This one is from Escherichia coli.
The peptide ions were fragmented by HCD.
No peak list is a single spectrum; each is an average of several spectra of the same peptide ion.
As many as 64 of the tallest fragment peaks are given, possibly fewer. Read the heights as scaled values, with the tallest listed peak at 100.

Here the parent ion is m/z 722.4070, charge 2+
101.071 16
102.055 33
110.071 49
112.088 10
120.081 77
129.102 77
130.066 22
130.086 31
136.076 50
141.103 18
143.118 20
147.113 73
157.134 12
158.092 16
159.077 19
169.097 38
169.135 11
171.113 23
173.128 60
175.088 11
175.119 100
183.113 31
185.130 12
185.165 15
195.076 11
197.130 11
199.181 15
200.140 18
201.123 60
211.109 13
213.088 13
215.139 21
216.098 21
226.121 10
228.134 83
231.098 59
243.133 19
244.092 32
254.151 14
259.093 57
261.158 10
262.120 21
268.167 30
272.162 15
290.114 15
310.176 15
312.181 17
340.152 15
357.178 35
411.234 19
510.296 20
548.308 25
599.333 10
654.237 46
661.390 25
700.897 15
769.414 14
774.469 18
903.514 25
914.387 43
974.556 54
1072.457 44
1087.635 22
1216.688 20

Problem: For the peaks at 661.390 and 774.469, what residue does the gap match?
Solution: Gap: 113.079 | Match: leucine or isoleucine (L/I) | Residue mass: 113.084

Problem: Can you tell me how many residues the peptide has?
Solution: 12 residues.

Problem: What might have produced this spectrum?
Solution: INELAELLHVHR
Chance of being right: 99%

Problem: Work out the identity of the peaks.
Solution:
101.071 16 ?
102.055 33 Imm-E
110.071 49 Imm-H
112.088 10 Imm-R-NH3
120.081 77 ?
129.102 77 ?
130.066 22 ?
130.086 31 ?
136.076 50 ?
141.103 18 ?
143.118 20 ?
147.113 73 ?
157.134 12 ?
158.092 16 y1-NH3
159.077 19 ?
169.097 38 ?
169.135 11 ?
171.113 23 ?
173.128 60 ?
175.088 11 ?
175.119 100 y1
183.113 31 ?
185.130 12 ?
185.165 15 ?
195.076 11 ?
197.130 11 ?
199.181 15 ?
200.140 18 a2
201.123 60 ?
211.109 13 b2-NH3
213.088 13 ?
215.139 21 ?
216.098 21 ?
226.121 10 ?
228.134 83 b2
231.098 59 ?
243.133 19 ?
244.092 32 ?
254.151 14 ?
259.093 57 ?
261.158 10 ?
262.120 21 ?
268.167 30 ?
272.162 15 ?
290.114 15 ?
310.176 15 ?
312.181 17 y2
340.152 15 b3-NH3
357.178 35 b3
411.234 19 ?
510.296 20 ?
548.308 25 y4
599.333 10 ?
654.237 46 ?
661.390 25 y5
700.897 15 ?
769.414 14 ?
774.469 18 y6
903.514 25 y7
914.387 43 ?
974.556 54 y8
1072.457 44 ?
1087.635 22 y9
1216.688 20 y10

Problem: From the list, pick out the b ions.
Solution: b2 and b3.